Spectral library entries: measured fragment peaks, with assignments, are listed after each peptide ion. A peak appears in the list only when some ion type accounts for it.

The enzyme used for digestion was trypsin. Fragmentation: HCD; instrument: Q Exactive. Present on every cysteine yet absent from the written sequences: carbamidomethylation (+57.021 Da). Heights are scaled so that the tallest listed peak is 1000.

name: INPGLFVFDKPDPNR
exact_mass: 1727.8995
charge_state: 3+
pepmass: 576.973
mz: [386.215, 751.393, 598.295, 228.134, 268.166, 988.483, 120.081, 155.081, 726.390, 211.108, 175.119, 200.139, 415.233, 703.368, 617.814, 501.600, 501.267, 702.866, 1087.554, 841.414, 143.118, 514.301, 674.354, 494.743, 365.185, 247.146, 363.700, 219.150, 299.653, 318.182, 661.374, 171.113, 213.088, 261.159]
rel_int: [1000, 446, 377, 316, 259, 237, 218, 216, 210, 194, 182, 177, 169, 158, 152, 149, 143, 137, 126, 114, 106, 100, 90, 77, 69, 58, 55, 51, 50, 49, 44, 42, 39, 24]
label: ["y3", "y13++", "y5", "b2", "int. PGL", "y8", "imm(F)", "int. PG", "y6", "b2-NH3", "y1", "a2", "int. PGLF", "y12++ isotope", "y10++", "y13+++ isotope", "y13+++", "y12++", "y9", "y7", "int. GL-CO", "int. PGLFV", "y11++", "y8++", "b4-NH3", "int. FV", "y6++", "int. FV-CO", "y5++", "int. GLF", "int. PGLFVF", "int. GL", "int. PD", "int. LF"]
Reliability: 99%

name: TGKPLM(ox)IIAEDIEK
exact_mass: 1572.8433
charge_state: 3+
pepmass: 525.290
mz: [704.344, 644.343, 322.675, 757.426, 817.429, 129.102, 147.113, 633.309, 930.517, 479.298, 316.113, 580.346, 504.266, 276.155, 258.145, 159.076, 389.240, 693.428, 429.198, 358.180, 130.086, 379.217, 471.263, 497.312, 131.081]
rel_int: [1000, 498, 393, 383, 321, 302, 208, 202, 188, 173, 155, 149, 145, 140, 124, 123, 110, 104, 102, 99, 99, 88, 87, 81, 64]
label: ["y6", "b6", "b6++", "b7", "y7", "y1-H2O", "y1", "y5", "y8", "b5-H2O", "int. AED", "b6-CH4SO", "y4", "y2", "y2-H2O", "b2", "y3", "b7-CH4SO", "int. IAED", "int. PLM(ox)", "y1-NH3", "b7++", "int. PLM(ox)I", "b5", "a2"]
Reliability: 99%

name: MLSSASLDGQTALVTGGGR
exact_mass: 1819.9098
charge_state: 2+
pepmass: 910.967
mz: [1131.575, 447.231, 1331.686, 1016.547, 217.136, 546.300, 1244.657, 831.469, 175.119, 245.131, 659.385, 284.197, 346.183, 730.422, 1576.795, 1402.727, 472.221, 959.526, 332.162, 1489.762, 385.244, 401.184, 559.250, 462.238, 490.232, 201.123, 1385.696, 232.140, 577.267, 999.522, 314.152]
rel_int: [1000, 790, 731, 689, 472, 433, 420, 413, 384, 352, 279, 276, 273, 251, 212, 205, 147, 145, 140, 139, 120, 114, 102, 100, 95, 82, 74, 73, 71, 62, 62]
label: ["y12", "y5", "y14", "y11", "a2", "y6", "y13", "y9", "y1", "b2", "y7", "int. ALV", "y4", "y8", "y17", "y15", "b5-H2O", "y10", "b3", "y16", "int. TALV", "b4-H2O", "b6-H2O", "a5", "b5", "int. LS", "y15-NH3", "y2", "b6", "y11-NH3", "b3-H2O"]
Reliability: 90%

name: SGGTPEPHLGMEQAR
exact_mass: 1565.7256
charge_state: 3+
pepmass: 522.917
mz: [519.760, 175.119, 691.317, 145.061, 804.399, 632.810, 1038.512, 202.081, 117.066, 471.236, 303.130, 575.279, 382.174, 285.118, 275.135, 941.465, 510.754, 702.836, 634.303, 216.098]
rel_int: [1000, 782, 598, 410, 383, 331, 262, 242, 184, 150, 137, 113, 111, 106, 65, 60, 59, 59, 54, 54]
label: ["y9++", "y1", "y6", "b2", "y7", "y11++", "y9", "b3", "a2", "y8++", "b4", "y10-H2O++", "b8++", "b4-H2O", "a4", "y8", "y9-H2O++", "y13-H2O++", "y5", "int. GGT"]
Reliability: 99%

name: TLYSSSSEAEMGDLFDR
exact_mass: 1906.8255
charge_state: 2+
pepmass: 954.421
mz: [187.144, 215.139, 1530.638, 1053.466, 722.347, 853.387, 136.076, 1269.541, 1443.605, 1356.573, 982.430, 1693.703, 550.299, 175.119, 1182.511, 378.202, 437.213, 251.103, 290.145, 665.326, 465.236, 847.352, 201.123, 223.108, 229.118, 286.140, 1512.632, 217.082, 1055.452, 534.255, 447.225, 621.288, 964.419, 837.359, 945.416, 838.346, 1164.494, 197.129, 1425.586, 233.091, 360.192, 1338.561]
rel_int: [1000, 938, 825, 797, 659, 641, 639, 612, 611, 569, 559, 405, 396, 391, 389, 298, 204, 174, 154, 137, 124, 121, 103, 93, 90, 89, 88, 88, 85, 73, 71, 66, 65, 60, 59, 59, 56, 56, 55, 54, 48, 47]
label: ["a2", "b2", "y14", "y9", "y6", "y7", "imm(Y)", "y11", "y13", "y12", "y8", "y15", "y4", "y1", "y10", "b3", "y3", "int. YS", "y2", "y5", "b4", "y15++", "int. DL-CO", "int. YS-CO", "int. DL", "int. GDL", "y14-H2O", "int. SE", "b10", "b5-H2O", "b4-H2O", "b6-H2O", "y8-H2O", "b8-H2O", "precursor-H2O++", "y15-H2O++", "y10-H2O", "b2-H2O", "y13-H2O", "int. YS-H2O", "b3-H2O", "y12-H2O"]
Reliability: 99%